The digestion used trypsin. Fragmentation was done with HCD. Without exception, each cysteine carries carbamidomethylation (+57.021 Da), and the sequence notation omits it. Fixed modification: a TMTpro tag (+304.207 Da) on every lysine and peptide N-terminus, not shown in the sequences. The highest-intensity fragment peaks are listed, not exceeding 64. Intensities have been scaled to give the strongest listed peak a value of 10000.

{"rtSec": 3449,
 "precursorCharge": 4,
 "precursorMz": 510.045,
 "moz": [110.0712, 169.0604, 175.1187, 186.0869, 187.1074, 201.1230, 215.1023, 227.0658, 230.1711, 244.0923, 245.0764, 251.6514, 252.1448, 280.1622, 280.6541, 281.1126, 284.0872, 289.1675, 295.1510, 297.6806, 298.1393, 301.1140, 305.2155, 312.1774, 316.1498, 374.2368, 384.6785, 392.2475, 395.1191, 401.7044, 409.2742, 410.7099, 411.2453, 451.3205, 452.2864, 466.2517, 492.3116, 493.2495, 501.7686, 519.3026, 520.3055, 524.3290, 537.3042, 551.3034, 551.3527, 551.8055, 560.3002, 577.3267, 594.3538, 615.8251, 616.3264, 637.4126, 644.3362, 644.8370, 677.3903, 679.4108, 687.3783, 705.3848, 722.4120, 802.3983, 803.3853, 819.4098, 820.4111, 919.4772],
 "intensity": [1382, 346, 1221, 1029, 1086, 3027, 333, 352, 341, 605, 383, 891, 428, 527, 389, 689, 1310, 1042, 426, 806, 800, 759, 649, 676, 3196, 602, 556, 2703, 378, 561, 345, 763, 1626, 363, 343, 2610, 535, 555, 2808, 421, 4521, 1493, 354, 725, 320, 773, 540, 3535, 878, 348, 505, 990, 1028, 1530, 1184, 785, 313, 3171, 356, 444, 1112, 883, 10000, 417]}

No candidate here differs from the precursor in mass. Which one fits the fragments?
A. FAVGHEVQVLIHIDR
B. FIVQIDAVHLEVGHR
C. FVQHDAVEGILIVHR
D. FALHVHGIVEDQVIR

C (FVQHDAVEGILIVHR).

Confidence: near certain, 99%
What each peak is: 110.0712 H immonium, 175.1187 y(1), 295.1510 y(2)-NH3, 305.2155 cleaved tag, 312.1774 y(2), 411.2453 y(3), 452.2864 b(1), 466.2517 b(5)++, 501.7686 b(6)++, 524.3290 y(4), 551.3034 b(7)++, 551.3527 b(2), 551.8055 b(7)++ isotope, 615.8251 b(8)++, 616.3264 b(8)++ isotope, 637.4126 y(5), 644.3362 b(9)++, 644.8370 b(9)++ isotope, 679.4108 b(3)